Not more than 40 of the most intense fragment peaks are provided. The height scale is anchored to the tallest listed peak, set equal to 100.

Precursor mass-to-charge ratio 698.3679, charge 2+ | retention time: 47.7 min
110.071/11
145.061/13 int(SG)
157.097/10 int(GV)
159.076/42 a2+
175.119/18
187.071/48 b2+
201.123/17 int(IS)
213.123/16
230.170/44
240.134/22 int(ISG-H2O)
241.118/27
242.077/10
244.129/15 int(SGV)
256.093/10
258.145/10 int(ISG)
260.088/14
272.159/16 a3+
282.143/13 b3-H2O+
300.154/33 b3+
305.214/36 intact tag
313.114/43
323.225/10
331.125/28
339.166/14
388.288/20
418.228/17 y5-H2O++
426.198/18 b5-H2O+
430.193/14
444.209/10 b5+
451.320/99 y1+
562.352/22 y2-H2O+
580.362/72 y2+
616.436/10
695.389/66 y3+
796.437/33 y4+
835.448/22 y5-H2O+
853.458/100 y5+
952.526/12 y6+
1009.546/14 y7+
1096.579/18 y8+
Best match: DAISGVGTDEK[TMTpro]
Assignment confidence: 0.99
Calculated monoisotopic mass: 1394.7214 Da; Bonds covered: 9 of 10; Measured neutral mass: 1394.721 Da; Order taken from the database: D1-A2

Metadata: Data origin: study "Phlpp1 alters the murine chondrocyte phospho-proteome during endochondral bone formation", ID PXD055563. Taxonomy: Mus musculus. Sample details: material: chondrocytes; extract: total protein (unenriched); fraction: 07. Digestion was done with trypsin. Instrument | Orbitrap Fusion Lumos.